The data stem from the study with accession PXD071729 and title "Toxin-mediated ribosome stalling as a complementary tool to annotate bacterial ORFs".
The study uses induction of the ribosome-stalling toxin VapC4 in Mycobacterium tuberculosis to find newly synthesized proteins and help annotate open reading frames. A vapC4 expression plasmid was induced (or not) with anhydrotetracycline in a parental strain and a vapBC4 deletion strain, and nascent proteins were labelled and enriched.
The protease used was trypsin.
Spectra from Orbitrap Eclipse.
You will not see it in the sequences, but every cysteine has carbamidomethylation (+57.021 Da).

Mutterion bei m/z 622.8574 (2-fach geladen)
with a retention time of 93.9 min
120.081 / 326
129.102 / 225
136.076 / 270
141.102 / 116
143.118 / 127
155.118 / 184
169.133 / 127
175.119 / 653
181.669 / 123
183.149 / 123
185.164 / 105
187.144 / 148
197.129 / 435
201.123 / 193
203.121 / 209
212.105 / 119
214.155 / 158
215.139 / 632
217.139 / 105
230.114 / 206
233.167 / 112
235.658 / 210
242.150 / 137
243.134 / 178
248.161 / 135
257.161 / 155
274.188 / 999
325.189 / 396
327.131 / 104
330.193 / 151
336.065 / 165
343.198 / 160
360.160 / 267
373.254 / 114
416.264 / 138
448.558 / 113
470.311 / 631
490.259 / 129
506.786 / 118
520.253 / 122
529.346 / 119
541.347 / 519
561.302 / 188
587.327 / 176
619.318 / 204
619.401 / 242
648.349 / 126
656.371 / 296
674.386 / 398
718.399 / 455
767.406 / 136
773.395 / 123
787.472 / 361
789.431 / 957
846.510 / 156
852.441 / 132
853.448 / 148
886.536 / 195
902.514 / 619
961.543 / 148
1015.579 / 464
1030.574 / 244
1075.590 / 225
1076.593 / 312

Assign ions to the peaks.
175.12 is y1+ +R, 274.19 is y2+ +V, 520.25 is y4+ +MD, 619.32 is y5+ +V, 718.40 is y6+ +V, 789.43 is y7+ +A, 902.51 is y8+ +L, 1030.57 is y9+ +Q, 215.14 is b2+ +IT, 343.20 is b3+ +Q, 257.16 is y2-NH3+, 506.79 is y9-H2O++, 197.13 is b2-H2O+, 325.19 is b3-H2O+, 187.14 is a2+

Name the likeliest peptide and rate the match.
#1 ITQLAVVMDVR (prob. 99%)

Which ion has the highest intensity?
You are looking at y2+ at m/z 274.188, which corresponds to the last 2 residues (VR), charge 1+.

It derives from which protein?
Nucleotide-binding protein Rv1421 (Rv1421, P9WFQ3), residues 67 to 77.